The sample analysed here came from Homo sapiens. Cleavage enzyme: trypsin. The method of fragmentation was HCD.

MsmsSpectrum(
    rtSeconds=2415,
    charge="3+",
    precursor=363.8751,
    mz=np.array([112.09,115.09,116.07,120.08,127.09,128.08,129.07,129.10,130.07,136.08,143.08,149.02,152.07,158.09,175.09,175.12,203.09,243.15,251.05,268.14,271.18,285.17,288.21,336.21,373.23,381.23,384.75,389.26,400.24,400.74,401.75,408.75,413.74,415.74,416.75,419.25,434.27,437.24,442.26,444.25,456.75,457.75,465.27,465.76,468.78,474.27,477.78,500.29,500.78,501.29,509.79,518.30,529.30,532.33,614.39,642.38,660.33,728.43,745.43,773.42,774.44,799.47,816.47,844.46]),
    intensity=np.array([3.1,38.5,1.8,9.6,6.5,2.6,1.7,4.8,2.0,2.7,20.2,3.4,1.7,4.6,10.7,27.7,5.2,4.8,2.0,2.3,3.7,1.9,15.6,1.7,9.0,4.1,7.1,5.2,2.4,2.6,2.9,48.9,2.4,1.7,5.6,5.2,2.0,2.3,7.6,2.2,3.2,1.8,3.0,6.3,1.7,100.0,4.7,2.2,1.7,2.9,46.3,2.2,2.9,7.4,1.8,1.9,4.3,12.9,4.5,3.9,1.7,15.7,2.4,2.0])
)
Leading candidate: AAMAGRLMIR
Conf.: 99%
Runners-up: -
PTMs: none
Bond coverage: 8 of 9
Protein match: L-aminoadipate-semialdehyde dehydrogenase-phosphopantetheinyl transferase (AASDHPPT, Q9NRN7)
Position in protein: 59-68
Organism: Homo sapiens
Residues whose order the peaks leave open: G5-R6
Peak assignments: y1 (175.12); y2 (288.21); y3 (419.25); y4 (532.33); y6^2+ (373.23); y7^2+ (408.75); y8^2+ (474.27); y9^2+ (509.79); b2 (143.08); y1-NH3 (158.09); y2-NH3 (271.18); y5-NH3^2+ (336.21); y6-NH3 (728.43); y7-NH3 (799.47); y7-NH3^2+ (400.24); y8-NH3^2+ (465.76); a2 (115.09); internal AG (129.07); internal AM-CO (175.09); internal AM (203.09); internal AGR (285.17); immonium R-NH3 (112.09)